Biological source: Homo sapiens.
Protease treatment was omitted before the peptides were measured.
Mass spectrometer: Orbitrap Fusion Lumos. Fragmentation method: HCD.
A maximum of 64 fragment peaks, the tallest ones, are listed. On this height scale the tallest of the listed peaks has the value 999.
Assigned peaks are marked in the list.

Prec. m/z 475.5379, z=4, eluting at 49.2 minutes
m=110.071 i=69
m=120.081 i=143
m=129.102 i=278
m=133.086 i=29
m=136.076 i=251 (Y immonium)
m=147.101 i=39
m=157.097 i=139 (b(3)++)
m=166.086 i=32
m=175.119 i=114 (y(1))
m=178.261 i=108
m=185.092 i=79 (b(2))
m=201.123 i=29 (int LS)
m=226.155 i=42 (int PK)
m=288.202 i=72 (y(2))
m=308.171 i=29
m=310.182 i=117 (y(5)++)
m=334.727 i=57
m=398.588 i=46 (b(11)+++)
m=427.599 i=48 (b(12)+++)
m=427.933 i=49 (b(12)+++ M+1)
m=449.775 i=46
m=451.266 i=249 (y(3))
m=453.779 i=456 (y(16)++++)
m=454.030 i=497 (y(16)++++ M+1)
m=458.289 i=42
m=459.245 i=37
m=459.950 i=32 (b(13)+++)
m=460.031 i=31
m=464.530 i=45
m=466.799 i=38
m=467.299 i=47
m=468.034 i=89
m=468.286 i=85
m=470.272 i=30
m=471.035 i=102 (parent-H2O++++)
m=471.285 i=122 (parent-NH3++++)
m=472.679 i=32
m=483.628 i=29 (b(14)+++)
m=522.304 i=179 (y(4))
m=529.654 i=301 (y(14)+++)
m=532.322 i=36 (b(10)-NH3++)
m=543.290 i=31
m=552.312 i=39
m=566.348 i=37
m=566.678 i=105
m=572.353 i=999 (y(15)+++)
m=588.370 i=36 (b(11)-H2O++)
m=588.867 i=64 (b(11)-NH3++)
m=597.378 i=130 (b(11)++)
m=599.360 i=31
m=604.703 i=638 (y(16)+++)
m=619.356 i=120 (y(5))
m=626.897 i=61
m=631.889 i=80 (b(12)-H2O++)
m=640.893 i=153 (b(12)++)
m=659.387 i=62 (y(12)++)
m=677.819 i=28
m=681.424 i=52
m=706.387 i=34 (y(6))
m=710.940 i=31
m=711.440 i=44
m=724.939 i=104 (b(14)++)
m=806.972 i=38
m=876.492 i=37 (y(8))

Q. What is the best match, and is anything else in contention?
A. SPKLRTLARGLSPAYLR
Posterior probability: 99%
Competing matches: none close